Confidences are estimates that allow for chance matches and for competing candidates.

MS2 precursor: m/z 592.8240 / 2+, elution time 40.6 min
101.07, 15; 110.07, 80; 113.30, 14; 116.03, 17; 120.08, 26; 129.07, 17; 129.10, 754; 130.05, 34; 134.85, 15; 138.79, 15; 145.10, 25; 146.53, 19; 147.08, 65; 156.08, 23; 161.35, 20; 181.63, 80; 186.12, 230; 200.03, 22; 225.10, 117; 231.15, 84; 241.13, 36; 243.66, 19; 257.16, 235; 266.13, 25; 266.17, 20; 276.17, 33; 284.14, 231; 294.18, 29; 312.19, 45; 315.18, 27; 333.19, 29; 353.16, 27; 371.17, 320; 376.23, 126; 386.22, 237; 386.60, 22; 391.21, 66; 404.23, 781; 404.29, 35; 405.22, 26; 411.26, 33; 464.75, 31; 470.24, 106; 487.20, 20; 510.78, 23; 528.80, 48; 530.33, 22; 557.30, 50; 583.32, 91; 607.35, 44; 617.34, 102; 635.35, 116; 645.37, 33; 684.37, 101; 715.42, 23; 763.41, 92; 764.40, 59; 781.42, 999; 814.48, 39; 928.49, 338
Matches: {"AGKFPTLVSHQ": "99%"}
Chemical formula: C54H85N15O15; Monoisotopic mass: 1183.6350 Da; Precursor error: -1.3 ppm; Share of listed intensity explained: 77%; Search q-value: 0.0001; Neutral mass: 1183.633 Da; Termini: one end was not made by the enzyme
Interpreted peaks: 147.08 -> y1, 284.14 -> y2, 371.17 -> y3, 470.24 -> y4, 583.32 -> y5, 684.37 -> y6, 781.42 -> y7, 391.21 -> y7^2, 928.49 -> y8, 464.75 -> y8^2, 528.80 -> y9^2, 557.30 -> y10^2, 129.07 -> b2, 257.16 -> b3, 404.23 -> b4, 715.42 -> b7, 814.48 -> b8, 130.05 -> y1-NH3, 266.13 -> y2-H2O, 353.16 -> y3-H2O, 763.41 -> y7-H2O, 764.40 -> y7-NH3, 386.22 -> b4-H2O, 510.78 -> b10-H2O^2, 101.07 -> a2, 376.23 -> a4, 186.12 -> GK internal, 225.10 -> SH internal, 276.17 -> KF internal, 294.18 -> PTL-H2O internal, 312.19 -> PTL internal, 333.19 -> GKF internal, 411.26 -> PTLV internal, 635.35 -> PTLVSH internal, 110.07 -> imm H, 120.08 -> imm F

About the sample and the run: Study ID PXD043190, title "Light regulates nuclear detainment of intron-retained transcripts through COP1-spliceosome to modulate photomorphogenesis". In terms of species, the sample is from Arabidopsis thaliana. Protease for the digest: trypsin. These are HCD spectra acquired on Orbitrap Fusion.